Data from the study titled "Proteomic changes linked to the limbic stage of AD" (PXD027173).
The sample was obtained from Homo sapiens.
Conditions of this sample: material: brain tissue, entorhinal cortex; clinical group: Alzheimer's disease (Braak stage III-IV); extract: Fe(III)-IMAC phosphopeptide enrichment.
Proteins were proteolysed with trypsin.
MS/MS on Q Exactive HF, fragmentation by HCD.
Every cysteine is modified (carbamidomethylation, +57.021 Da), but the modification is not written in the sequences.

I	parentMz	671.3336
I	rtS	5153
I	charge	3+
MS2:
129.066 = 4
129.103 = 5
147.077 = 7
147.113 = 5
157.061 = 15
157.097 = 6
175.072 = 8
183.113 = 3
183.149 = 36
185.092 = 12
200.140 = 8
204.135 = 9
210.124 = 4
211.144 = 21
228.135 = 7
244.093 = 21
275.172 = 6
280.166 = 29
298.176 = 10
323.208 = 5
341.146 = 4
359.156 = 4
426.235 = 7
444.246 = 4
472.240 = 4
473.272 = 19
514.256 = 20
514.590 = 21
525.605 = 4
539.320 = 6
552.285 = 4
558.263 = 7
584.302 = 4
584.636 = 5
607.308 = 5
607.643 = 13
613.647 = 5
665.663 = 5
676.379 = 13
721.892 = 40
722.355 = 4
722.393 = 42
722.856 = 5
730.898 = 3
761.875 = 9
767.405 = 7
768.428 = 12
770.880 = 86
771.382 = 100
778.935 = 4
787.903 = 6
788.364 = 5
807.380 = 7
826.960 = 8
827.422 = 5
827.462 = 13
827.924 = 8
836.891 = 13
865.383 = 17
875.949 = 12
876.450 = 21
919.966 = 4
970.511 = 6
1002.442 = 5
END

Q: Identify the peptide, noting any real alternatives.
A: SSSPLPTVQLHPQS[Phospho]PTAGK
Posterior probability: 0.99
Could also be: none

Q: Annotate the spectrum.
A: 129.10: y1-H2O+; 147.08: a2+; 147.11: y1+; 157.06: b2-H2O+; 175.07: b2+; 204.14: y2+; 228.14: y5-H2O++; 244.09: b3-H2O+; 275.17: y3+; 280.17: int SPL-H2O; 298.18: int SPL; 341.15: b4-H2O+; 359.16: b4+; 426.24: int PTVQ; 444.25: a5+; 472.24: b5+; 473.27: y5+; 539.32: int PTVQL; 558.26: y10++; 584.30: y16+++; 584.64: y16+++ M+1; 665.66: parent-NH3+++; 676.38: int PTVQLH; 721.89: y14-H3PO4++; 722.36: y13++; 722.39: y14-H3PO4++ M+1; 722.86: y13++ M+1; 761.88: y14-H2O++; 767.41: y8-H3PO4+; 770.88: y14++; 771.38: y14++ M+1; 826.96: y16-H3PO4++; 827.42: y15++; 827.46: y16-H3PO4++ M+1; 827.92: y15++ M+1; 865.38: y8+; 875.95: y16++; 876.45: y16++ M+1; 1002.44: y9+